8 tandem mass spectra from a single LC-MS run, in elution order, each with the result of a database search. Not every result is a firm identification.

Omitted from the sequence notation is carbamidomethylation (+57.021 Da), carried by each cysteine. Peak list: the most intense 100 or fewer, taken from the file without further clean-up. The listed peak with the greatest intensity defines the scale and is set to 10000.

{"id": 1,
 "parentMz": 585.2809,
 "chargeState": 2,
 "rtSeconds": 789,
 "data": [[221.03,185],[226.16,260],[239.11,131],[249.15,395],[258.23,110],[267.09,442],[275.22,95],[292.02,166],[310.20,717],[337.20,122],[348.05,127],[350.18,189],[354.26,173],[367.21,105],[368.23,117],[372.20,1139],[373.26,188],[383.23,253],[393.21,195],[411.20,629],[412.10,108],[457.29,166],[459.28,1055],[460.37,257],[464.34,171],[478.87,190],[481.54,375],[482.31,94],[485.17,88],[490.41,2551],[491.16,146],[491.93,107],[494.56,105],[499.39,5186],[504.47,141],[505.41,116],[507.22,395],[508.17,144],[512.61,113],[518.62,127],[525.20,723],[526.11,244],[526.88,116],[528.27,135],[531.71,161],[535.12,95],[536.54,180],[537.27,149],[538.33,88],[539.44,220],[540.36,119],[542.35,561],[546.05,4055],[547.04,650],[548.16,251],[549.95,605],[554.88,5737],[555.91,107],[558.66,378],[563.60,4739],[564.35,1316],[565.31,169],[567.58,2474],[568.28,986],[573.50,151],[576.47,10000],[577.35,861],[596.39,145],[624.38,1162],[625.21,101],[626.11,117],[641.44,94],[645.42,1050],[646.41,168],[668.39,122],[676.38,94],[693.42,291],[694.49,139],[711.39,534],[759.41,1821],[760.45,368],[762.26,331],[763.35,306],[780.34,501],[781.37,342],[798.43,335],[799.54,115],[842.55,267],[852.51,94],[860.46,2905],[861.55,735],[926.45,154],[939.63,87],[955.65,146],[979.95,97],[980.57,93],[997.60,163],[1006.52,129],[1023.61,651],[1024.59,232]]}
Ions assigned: 372.20 (y3 +PQK); 459.28 (y4 +S); 645.42 (y6 +VS); 759.41 (y7 +N); 860.46 (y8 +T); 499.39 (y9^2 +H); 310.20 (b2 +(+43.01)-EH); 411.20 (b3 +T); 525.20 (b4 +N); 624.38 (b5 +V); 711.39 (b6 +S); 798.43 (b7 +S); 1023.61 (b9 +PQ); 842.55 (y8-H2O); 490.41 (y9-H2O^2); 507.22 (b4-H2O); 693.42 (b6-H2O); 780.34 (b7-H2O); 383.23 (a3); 576.47 (prec-H2O^2); 373.26 (y3 M+1); 412.10 (b3 M+1); 460.37 (y4 M+1); 526.11 (b4 M+1); 625.21 (b5 M+1); 646.41 (y6 M+1); 694.49 (b6-H2O M+1); 760.45 (y7 M+1); 799.54 (b7 M+1); 861.55 (y8 M+1); 1024.59 (b9 M+1)
Likeliest peptide: (+43.01)-EHTNVSSPQK
How sure: fairly confident, 85%
Precursor mass error: -0.0 ppm | Taxon: Bacillus subtilis | Stretches of unproven order: P8-Q9

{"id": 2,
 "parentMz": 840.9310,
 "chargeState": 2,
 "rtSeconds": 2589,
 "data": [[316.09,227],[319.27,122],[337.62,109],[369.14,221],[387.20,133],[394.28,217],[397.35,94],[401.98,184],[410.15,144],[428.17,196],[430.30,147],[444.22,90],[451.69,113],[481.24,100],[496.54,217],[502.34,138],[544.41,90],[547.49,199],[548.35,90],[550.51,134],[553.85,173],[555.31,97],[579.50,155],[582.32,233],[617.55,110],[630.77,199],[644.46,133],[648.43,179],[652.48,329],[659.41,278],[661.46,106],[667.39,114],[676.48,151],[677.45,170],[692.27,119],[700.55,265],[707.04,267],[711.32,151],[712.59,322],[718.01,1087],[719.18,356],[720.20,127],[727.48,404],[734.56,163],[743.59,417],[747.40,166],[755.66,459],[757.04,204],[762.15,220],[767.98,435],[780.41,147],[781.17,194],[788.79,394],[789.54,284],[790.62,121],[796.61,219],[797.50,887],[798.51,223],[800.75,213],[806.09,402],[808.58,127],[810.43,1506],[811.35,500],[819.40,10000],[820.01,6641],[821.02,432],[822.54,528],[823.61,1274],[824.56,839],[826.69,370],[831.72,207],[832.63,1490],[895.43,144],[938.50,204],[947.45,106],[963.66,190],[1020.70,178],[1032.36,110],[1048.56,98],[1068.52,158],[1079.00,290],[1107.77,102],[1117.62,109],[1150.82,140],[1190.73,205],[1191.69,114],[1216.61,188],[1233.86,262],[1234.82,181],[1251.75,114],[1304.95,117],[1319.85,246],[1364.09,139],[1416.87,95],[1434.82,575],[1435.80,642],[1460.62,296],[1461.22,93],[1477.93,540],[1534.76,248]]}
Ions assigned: 938.50 (y8); 762.15 (y13^2); 743.59 (b7); 800.75 (b8 +G); 1233.86 (b11 +YK(+43.01)V); 1477.93 (b13 +ED); 1534.76 (b14 +G); 700.55 (y6-H2O); 1234.82 (b11 M+1)
Likeliest peptide: TGEVTRVGYK(+43.01)VEDGK
How sure: tentative, 40%

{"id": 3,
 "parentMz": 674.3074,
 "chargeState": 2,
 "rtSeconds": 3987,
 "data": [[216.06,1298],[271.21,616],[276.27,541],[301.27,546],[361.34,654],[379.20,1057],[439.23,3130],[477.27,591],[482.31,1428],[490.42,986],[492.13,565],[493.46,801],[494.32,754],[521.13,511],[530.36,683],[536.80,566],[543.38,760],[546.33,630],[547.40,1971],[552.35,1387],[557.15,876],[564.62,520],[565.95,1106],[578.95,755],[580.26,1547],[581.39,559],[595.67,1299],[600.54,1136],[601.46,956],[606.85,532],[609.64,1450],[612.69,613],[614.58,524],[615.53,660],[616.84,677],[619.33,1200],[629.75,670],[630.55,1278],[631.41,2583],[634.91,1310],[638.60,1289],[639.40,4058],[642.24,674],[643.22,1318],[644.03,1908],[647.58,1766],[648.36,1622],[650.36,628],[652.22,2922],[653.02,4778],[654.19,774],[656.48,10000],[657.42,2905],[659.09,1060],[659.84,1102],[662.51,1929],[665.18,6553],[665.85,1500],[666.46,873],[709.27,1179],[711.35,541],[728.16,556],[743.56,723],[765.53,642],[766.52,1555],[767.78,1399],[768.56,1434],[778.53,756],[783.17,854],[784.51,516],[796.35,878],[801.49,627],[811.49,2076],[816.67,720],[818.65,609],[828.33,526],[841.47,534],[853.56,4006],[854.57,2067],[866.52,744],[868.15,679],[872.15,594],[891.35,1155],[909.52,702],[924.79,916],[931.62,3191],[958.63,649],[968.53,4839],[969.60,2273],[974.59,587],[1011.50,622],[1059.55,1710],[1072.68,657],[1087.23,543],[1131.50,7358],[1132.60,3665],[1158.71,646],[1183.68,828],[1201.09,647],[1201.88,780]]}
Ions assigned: 276.27 (y2 +EK); 439.23 (y3 +Y); 552.35 (y4 +L); 639.40 (y5 +S); 768.56 (y6 +E); 931.62 (y7 +Y); 1059.55 (y8 +Q); 530.36 (y8^2); 565.95 (y9^2 +A); 580.26 (b5); 709.27 (b6 +E); 796.35 (b7 +S); 909.52 (b8 +L); 271.21 (b3-H2O); 891.35 (b8-H2O); 665.18 (prec-H2O^2); 581.39 (b5 M+1)
Likeliest peptide: (+43.01)-SSAQYESLYEK
How sure: leaning, 70%

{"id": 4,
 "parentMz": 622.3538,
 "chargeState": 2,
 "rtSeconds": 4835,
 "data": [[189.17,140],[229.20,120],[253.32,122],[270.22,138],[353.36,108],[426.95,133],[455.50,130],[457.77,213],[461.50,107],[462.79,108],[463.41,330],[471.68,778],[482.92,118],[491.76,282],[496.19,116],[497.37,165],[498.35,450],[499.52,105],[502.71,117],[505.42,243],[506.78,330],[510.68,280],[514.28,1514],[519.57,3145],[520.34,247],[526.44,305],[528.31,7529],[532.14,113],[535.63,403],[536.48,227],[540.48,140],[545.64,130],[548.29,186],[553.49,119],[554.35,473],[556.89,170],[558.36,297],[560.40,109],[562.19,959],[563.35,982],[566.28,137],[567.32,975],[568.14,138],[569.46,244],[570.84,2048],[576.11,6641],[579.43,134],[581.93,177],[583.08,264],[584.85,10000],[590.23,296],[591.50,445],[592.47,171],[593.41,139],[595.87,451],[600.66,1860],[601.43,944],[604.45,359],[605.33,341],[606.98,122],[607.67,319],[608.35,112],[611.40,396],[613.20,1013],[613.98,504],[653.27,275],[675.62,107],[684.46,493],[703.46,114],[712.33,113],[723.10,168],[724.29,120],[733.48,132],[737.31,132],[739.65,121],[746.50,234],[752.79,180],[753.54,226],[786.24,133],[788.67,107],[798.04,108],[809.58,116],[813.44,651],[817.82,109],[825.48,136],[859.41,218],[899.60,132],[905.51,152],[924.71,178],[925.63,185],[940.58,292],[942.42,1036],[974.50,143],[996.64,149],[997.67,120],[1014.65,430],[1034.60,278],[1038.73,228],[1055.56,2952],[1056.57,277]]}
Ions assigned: 746.50 (y7); 498.35 (b4); 684.46 (b6 +SV); 813.44 (b7 +E); 942.42 (b8 +E); 1055.56 (b9 +L); 528.31 (b9^2); 584.85 (b10^2 +L); 567.32 (b5-H2O); 613.20 (prec-H2O^2); 499.52 (b4 M+1); 568.14 (b5-H2O M+1); 1056.57 (b9 M+1)
Likeliest peptide: LRGK(+43.01)SVEELLG
How sure: leaning, 70%
Other possibilities: (+43.01)-LRGKSVEELLG [doubtful, 15%]
Taxon: Bacillus subtilis

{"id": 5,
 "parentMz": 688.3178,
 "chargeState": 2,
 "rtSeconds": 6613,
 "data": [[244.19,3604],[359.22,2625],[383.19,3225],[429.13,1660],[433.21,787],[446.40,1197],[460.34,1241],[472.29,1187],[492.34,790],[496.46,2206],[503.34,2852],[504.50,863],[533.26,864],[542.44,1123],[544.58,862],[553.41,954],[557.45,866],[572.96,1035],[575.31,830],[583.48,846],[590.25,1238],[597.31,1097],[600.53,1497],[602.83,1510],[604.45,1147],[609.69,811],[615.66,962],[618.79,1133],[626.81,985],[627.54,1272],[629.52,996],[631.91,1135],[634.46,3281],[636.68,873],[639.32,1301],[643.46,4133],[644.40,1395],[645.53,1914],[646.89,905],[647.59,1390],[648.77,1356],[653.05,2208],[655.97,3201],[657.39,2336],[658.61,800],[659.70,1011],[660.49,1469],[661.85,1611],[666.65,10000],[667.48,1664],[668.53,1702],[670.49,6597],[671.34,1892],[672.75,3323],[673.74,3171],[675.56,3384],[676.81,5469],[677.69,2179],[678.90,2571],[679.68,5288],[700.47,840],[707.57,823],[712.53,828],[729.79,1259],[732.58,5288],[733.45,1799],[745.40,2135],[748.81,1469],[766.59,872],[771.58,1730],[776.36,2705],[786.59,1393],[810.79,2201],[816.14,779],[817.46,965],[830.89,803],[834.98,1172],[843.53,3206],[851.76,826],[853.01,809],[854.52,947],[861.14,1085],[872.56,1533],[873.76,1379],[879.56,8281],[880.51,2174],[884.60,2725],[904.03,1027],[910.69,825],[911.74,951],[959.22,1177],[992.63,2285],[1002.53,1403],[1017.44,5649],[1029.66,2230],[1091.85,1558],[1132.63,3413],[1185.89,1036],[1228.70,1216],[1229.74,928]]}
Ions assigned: 244.19 (y2 +PK); 359.22 (y3 +D); 472.29 (y4 +I); 600.53 (y5 +Q); 786.59 (y6 +W); 843.53 (y7 +G); 1029.66 (y8 +W); 533.26 (b4); 590.25 (b5 +G); 776.36 (b6 +W); 1017.44 (b8 +QI); 1132.63 (b9 +D); 679.68 (prec-H2O^2)
Likeliest peptide: (+43.01)-SSEWGWQIDPK
How sure: leaning, 80%

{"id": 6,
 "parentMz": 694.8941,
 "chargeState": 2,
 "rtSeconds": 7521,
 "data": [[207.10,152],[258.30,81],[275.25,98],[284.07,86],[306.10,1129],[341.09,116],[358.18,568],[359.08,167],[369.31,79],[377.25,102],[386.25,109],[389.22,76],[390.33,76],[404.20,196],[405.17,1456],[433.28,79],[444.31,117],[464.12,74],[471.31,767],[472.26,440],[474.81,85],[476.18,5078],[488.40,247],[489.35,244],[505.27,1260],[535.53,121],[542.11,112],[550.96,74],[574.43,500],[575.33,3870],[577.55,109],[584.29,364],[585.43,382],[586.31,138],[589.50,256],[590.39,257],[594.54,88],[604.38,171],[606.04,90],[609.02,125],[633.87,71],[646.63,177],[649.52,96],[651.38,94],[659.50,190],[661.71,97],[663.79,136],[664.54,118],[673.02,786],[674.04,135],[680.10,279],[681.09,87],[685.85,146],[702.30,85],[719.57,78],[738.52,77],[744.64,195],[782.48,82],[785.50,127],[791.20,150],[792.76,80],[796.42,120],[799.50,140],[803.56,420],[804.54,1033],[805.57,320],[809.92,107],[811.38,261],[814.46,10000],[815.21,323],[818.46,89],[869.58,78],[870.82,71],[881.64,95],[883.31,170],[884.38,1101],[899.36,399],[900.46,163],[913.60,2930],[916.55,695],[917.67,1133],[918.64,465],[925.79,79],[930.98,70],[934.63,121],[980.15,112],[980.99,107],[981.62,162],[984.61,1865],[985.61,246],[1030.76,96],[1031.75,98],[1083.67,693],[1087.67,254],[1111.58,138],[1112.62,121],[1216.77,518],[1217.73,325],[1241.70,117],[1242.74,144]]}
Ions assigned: 505.27 (y4); 814.46 (y7 +PLV); 913.60 (y8 +V); 984.61 (y9 +A); 1083.67 (y10 +V); 306.10 (b2 +(+43.01)-YV); 405.17 (b3 +V); 476.18 (b4 +A); 575.33 (b5 +V); 884.38 (b8 +PLV); 985.61 (b9 +T)
Likeliest peptide: (+43.01)-YVVAVPLVTEQK
How sure: fairly confident, 90%
Precursor mass error: +1.8 ppm | Taxon: Bacillus subtilis | Stretches of unproven order: Y1-V2, P6-V8, E10-K12

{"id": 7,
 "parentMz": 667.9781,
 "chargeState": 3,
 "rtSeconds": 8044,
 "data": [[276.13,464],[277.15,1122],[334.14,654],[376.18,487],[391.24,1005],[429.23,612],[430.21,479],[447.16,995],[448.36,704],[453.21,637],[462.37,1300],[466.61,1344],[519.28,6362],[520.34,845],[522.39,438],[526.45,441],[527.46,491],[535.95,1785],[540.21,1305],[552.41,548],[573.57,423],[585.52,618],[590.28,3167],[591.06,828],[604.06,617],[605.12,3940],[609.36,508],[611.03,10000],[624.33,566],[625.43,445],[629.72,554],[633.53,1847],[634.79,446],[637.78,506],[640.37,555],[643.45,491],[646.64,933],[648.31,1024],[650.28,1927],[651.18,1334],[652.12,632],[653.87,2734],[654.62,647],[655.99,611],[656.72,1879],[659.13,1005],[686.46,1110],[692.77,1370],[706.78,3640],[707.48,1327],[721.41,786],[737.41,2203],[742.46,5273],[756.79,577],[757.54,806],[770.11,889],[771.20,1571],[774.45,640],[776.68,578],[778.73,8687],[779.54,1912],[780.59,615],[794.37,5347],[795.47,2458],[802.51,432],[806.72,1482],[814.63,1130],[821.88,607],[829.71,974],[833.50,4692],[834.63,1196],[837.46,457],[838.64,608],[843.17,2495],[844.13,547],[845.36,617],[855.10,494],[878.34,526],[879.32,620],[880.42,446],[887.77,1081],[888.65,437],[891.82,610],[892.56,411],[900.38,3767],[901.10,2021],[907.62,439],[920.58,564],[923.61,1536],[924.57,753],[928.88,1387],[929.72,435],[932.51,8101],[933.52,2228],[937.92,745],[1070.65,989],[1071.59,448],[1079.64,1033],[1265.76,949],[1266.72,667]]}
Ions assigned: 276.13 (y2 +EK); 391.24 (y3 +D); 519.28 (y5 +GA); 590.28 (y6 +A); 737.41 (y7 +F); 794.37 (y8 +G); 923.61 (y9 +E); 1070.65 (y10 +F); 535.95 (y10^2); 585.52 (y11^2 +V); 659.13 (y12^2 +F); 837.46 (y15^2 +DEL); 611.03 (y16^3 +R); 686.46 (b5); 833.50 (b6 +F); 932.51 (b7 +V); 1079.64 (b8 +F); 540.21 (b8^2); 605.12 (b9^2 +E); 1265.76 (b10 +G); 633.53 (b10^2); 706.78 (b11^2 +F); 742.46 (b12^2 +A); 806.72 (b14^2 +GA); 928.88 (b16^2 +DE); 462.37 (y4 or y9^2); 771.20 (b13^2 or y14-H2O^2); 520.34 (y5 M+1); 795.47 (y8 M+1); 834.63 (b6 M+1); 924.57 (y9 M+1); 933.52 (b7 M+1); 1071.59 (y10 M+1); 1266.72 (b10 M+1)
Likeliest peptide: (+43.01)-ERDELFVFEGFAGADEK
How sure: leaning, 65%

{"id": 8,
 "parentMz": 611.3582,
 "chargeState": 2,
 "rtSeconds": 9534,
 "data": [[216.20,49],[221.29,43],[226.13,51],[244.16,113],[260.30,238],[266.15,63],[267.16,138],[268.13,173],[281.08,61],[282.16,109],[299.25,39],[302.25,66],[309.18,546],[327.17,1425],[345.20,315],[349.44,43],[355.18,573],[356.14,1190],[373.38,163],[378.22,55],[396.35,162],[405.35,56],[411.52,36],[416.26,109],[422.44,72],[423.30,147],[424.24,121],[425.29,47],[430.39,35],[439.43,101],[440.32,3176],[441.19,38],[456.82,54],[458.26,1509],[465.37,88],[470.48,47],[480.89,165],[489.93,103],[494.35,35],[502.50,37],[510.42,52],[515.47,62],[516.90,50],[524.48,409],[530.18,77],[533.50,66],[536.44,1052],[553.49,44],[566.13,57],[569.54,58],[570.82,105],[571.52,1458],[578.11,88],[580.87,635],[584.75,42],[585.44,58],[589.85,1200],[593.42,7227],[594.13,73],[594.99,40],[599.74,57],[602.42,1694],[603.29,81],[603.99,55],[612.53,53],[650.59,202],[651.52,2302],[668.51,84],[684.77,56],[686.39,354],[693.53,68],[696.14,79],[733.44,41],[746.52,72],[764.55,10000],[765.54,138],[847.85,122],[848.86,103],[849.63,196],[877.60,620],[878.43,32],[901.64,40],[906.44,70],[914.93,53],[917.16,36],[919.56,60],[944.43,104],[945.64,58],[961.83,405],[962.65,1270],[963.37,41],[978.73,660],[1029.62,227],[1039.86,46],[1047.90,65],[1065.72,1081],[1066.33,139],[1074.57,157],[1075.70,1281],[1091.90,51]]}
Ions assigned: 260.30 (y2 +LK); 536.44 (y4 +YL); 651.52 (y5 +D); 764.55 (y6 +I); 877.60 (y7 +L); 978.73 (y8 +T); 1065.72 (y9 +S); 345.20 (b3 +(+43.01)-LST); 458.26 (b4 +L); 571.52 (b5 +I); 686.39 (b6 +D); 962.65 (b8 +YL); 1075.70 (b9 +L); 524.48 (y9-H2O^2); 327.17 (b3-H2O); 440.32 (b4-H2O); 602.42 (prec-H2O^2); 441.19 (b4-H2O M+1); 765.54 (y6 M+1); 878.43 (y7 M+1)
Likeliest peptide: (+43.01)-LSTLIDYLLK
How sure: fairly confident, 90%
Precursor mass error: +0.2 ppm | Taxon: Bacillus subtilis | Stretches of unproven order: Y7-L8

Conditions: The sample material stems from Bacillus subtilis subsp. subtilis str. 168. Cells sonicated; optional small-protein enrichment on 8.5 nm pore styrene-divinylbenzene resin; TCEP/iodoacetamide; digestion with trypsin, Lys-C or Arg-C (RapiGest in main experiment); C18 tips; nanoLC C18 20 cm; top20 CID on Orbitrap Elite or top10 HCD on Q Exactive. The sample: strain: 168 trp+; material: cells; extract: Lys-C digest; method: LTQ Orbitrap Elite, CID. Proteolysis: trypsin. The fragmentation method was CID. Fragment tolerance: 0.5 m/z.